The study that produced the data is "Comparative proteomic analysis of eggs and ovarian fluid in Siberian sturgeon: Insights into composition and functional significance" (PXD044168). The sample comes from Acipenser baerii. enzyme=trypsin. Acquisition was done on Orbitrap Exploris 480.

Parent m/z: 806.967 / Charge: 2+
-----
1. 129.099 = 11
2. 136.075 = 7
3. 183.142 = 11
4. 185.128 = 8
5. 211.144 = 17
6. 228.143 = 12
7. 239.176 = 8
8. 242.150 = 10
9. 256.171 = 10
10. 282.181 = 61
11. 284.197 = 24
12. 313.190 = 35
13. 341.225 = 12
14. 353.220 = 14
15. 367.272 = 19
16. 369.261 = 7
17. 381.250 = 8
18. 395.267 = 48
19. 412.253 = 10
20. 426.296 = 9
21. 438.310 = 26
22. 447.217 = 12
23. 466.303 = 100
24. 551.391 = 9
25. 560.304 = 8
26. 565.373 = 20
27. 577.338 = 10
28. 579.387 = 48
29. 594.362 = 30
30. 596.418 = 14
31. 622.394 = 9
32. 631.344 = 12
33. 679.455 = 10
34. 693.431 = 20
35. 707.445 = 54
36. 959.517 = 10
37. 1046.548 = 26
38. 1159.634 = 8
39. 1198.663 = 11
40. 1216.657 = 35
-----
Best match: LGLLGLSNTLAIEGNK - firm, 99%
Modifications: none; Explained intensity: 17%; Bonds covered: 8 of 15; Protein: Peroxisomal multifunctional enzyme type 2 (HSD17B4, A0AAD8GL24)
Peak assignments:
284.197: b3+
447.217: y4+
560.304: y5+
631.344: y6+
959.517: y9+
1046.548: y10+
1159.634: y11+
1216.657: y12+